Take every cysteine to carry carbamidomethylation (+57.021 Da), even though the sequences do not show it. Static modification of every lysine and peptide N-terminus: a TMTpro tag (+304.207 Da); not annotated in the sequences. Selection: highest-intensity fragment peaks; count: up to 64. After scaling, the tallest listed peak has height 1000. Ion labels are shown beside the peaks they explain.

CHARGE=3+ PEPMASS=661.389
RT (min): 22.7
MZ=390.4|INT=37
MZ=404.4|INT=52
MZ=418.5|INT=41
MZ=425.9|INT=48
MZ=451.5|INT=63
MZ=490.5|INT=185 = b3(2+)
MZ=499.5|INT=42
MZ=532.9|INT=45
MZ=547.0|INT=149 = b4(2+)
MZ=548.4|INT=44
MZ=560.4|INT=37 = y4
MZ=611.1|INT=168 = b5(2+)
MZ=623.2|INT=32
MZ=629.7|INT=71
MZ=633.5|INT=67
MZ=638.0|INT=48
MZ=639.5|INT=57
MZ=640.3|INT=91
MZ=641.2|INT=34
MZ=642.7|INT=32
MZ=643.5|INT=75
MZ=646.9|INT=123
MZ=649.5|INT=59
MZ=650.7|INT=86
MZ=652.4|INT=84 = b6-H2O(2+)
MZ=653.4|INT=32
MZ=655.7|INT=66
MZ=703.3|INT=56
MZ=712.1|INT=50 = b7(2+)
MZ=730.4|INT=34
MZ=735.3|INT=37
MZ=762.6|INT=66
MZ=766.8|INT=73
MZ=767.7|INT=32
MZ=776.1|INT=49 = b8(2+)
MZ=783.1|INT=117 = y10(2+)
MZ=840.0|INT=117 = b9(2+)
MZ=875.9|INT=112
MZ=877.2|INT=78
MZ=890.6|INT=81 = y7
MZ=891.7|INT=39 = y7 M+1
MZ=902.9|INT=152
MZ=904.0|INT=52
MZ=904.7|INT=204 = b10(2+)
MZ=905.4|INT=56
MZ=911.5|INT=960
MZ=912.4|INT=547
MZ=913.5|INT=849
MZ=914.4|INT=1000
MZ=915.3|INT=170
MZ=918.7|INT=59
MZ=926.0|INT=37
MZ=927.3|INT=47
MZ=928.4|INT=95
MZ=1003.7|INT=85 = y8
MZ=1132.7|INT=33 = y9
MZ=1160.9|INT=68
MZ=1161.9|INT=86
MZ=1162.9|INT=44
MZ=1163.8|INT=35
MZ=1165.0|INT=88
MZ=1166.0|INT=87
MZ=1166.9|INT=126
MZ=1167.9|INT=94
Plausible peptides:
1) LKEIQTTQQER 0.99
Share of listed intensity explained: 18%
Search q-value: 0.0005
Source protein: Mitotic checkpoint serine/threonine-protein kinase BUB1 beta (BUB1B, O60566)
Residues: 453-463
Protein's organism: Homo sapiens
Neutral mass: 1981.145 Da

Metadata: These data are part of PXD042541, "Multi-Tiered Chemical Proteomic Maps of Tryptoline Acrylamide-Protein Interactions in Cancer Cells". Sample origin: Homo sapiens. Recorded for this sample: strain: Ramos; material: cells. Digestion protease: trypsin. MS2 fragmentation method: CID. The fragment scans are low resolution (about ±0.5 m/z).